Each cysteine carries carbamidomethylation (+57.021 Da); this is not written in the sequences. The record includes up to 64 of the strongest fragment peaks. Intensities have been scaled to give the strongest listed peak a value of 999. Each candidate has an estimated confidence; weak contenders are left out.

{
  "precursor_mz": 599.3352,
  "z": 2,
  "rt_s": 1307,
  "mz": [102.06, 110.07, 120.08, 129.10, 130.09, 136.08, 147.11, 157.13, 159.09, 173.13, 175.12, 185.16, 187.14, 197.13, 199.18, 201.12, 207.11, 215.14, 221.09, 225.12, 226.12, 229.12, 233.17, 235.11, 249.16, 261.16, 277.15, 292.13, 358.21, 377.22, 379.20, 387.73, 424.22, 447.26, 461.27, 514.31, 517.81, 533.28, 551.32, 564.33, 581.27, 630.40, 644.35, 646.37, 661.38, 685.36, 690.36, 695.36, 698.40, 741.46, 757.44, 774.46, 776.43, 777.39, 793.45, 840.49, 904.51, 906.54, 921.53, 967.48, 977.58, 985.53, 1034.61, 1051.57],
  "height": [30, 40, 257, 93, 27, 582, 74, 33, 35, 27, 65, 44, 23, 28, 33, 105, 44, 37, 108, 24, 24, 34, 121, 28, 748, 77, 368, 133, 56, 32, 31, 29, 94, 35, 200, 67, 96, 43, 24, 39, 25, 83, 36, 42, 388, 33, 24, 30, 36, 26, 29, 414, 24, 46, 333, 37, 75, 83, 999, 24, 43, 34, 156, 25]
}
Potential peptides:
- YGAIYTQLIR: 50%
- YGALYTQLIR: 50%
Observed mass: 1196.656 Da
Fragment matches for the leading candidate: Imm-Y (136.08), y6 (793.45), y9 (1034.61), b3 (292.13), b2 (221.09), y9++ (517.81), y7 (906.54), y5 (630.40), y1 (175.12), y8 (977.58), y6-NH3 (776.43)

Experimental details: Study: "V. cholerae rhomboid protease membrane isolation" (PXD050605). The sample analysed here came from Vibrio cholerae O1 biovar El Tor str. N16961. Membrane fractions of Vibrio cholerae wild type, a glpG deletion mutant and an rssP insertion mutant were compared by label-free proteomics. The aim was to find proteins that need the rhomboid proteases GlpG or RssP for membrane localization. Cleavage enzyme: trypsin. Which instrument? Orbitrap Fusion Lumos.